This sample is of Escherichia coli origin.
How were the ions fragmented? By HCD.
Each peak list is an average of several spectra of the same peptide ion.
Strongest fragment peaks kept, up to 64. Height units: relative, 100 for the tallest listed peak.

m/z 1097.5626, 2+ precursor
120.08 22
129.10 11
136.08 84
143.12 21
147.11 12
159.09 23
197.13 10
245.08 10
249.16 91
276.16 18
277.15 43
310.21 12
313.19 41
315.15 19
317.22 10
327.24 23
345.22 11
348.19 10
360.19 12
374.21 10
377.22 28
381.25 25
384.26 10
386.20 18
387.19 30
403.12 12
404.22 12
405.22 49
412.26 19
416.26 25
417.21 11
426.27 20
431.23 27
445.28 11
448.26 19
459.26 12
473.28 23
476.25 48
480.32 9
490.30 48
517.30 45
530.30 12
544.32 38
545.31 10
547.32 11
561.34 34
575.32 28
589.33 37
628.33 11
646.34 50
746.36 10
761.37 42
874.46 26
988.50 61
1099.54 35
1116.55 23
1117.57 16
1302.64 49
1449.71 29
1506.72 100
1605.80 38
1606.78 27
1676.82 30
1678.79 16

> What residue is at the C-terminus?
Lysine [K].

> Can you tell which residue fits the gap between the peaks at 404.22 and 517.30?
The separation is 113.08, consistent with leucine or isoleucine (L/I) at residue mass 113.08.

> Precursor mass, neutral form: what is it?
Taking the proton mass 1.00728 off the m/z and then multiplying by 2 gives 2193.111 Da.

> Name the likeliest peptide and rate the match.
- YLAGLAVGFWQNLDELQEK (confidence 99%)

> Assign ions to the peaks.
y12 (1506.72) | a2 (249.16) | imm Y (136.08) | y8 (988.50) | y5 (646.34) | y10 (1302.64) | b4 (405.22) | y4 (517.30) | b2 (277.15) | y6 (761.37) | int AGLA (313.19) | y13 (1605.80) | b6 (589.33) | y9-NH3 (1099.54) | a6 (561.34) | y14 (1676.82) | y11 (1449.71) | a4 (377.22) | y13 13C (1606.78) | y7 (874.46) | y9 (1116.55) | imm W (159.09) | imm F (120.08) | int WQ (315.15) | y3-H2O (386.20) | y2 (276.16) | y9 13C (1117.57) | y1 (147.11) | y3 (404.22) | y5-H2O (628.33) | y1-H2O (129.10) | int DE (245.08) | b3 (348.19)

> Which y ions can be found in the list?
y1, y2, y3, y4, y5, y6, y7, y8, y9, y10, y11, y12, y13 and y14.

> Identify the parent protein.
Glycerol kinase (glpK, P0A6F3), residues 446 to 464.

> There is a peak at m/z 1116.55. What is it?
m/z 1116.55 = y9; the last 9 residues (QNLDELQEK), charge 1+.